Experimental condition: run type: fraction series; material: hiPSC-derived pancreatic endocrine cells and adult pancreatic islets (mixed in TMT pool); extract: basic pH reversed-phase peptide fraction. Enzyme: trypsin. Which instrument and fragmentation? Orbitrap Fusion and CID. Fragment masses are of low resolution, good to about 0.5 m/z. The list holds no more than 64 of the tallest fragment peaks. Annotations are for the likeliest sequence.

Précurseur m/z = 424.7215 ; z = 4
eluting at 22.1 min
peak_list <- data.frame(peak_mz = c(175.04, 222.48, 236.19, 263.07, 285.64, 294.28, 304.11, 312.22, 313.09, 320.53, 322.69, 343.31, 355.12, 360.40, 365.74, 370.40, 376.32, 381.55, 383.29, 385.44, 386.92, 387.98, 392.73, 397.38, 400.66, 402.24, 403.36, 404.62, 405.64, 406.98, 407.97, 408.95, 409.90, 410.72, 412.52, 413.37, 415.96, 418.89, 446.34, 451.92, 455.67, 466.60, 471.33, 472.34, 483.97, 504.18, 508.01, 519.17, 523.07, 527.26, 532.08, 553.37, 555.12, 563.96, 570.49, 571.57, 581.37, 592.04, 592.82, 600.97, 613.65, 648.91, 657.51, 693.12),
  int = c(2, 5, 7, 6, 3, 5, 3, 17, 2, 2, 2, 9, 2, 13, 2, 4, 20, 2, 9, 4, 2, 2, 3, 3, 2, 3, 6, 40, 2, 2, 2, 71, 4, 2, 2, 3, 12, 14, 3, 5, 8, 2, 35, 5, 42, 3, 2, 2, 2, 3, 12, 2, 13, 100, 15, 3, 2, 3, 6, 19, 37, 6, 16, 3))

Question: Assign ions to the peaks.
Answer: y2 = 312.22, y3 = 383.29, y7(2+) = 455.67, y8(2+) = 483.97, y9(2+) = 563.96, y9(3+) = 376.32, y10(2+) = 613.65, b1 = 343.31, b2 = 471.33, b3 = 570.49, b8(2+) = 600.97, b9(2+) = 657.51, b3-17 = 553.37, b2 M+1 = 472.34, b3 M+1 = 571.57

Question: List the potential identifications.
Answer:
1. [TMT6plex]-LQVC[Carbamidomethyl]GHEM[Oxidation]LAHR, probability 99%

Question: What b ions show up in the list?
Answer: b1, b2, b3, b8 and b9.